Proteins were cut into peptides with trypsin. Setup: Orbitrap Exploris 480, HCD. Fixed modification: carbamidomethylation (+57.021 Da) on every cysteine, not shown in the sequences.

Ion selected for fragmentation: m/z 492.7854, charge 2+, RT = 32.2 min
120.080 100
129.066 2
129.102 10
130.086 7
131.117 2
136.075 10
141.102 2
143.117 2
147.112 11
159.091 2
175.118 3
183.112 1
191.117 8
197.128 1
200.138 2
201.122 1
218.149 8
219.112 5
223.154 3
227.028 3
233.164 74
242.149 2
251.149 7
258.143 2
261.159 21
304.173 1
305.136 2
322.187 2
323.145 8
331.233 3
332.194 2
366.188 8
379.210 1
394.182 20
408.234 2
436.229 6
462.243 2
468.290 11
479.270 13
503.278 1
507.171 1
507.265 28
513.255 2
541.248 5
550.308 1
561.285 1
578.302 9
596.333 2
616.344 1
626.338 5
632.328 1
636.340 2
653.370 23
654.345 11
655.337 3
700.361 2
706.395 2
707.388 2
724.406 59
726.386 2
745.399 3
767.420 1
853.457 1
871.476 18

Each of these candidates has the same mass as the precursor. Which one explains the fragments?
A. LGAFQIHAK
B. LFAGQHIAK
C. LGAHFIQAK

Best fit: B
Matched b and y ions by option: 6 for A, 10 for B and 6 for C.

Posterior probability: 0.99
Peak annotations: imm. F = 120.080, a2 = 233.164, y7 = 724.406, y6 = 653.370, b2 = 261.159, int(AGQH) = 394.182, y8 = 871.476, y1 = 147.112, y4 = 468.290, y1-H2O = 129.102, y2 = 218.149, int(FA-CO) = 191.117, int(GQH) = 323.145, int(HI) = 251.149, y1-NH3 = 130.086, int(GQHI) = 436.229, int(FA) = 219.112, y3 = 331.233, int(HI-CO) = 223.154, int(HIA) = 322.187, b3 = 332.194, y6-NH3 = 636.340, y2-H2O = 200.138, int(AG) = 129.066, y2-NH3 = 201.122, int(QHI) = 379.210, b7 = 767.420